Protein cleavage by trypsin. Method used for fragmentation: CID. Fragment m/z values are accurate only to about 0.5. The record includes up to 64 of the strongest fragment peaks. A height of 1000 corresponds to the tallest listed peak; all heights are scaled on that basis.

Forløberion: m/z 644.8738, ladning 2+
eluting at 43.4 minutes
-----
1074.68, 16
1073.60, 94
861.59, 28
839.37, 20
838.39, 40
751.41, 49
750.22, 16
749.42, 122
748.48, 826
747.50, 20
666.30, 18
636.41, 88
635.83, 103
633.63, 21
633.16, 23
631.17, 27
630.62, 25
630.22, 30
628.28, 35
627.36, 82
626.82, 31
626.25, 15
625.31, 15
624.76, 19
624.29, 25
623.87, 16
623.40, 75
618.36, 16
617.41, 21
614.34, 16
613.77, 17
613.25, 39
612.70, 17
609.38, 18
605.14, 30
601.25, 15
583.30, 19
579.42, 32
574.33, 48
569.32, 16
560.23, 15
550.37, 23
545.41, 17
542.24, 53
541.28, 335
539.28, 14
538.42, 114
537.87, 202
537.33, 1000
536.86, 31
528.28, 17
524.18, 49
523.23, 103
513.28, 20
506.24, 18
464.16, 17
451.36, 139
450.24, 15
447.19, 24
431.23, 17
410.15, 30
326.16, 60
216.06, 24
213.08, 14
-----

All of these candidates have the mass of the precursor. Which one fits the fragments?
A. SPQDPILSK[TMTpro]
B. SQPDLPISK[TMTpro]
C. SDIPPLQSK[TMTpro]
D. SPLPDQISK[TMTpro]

B, that is, SQPDLPISK[TMTpro]. Count of matched b and y ions: 7 for A, 12 for B, 7 for C and 5 for D.

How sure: confident
Matched peaks: 216.06 = b2 | 410.15 = b4-H2O | 451.36 = y1 | 523.23 = b5-H2O | 537.33 = y7++ | 541.28 = b5 | 542.24 = b5 13C | 635.83 = parent-H2O++ | 748.48 = y4 | 749.42 = y4 13C | 751.41 = b7 | 838.39 = b8 | 839.37 = b8 13C | 861.59 = y5 | 1073.60 = y7 | 1074.68 = y7 13C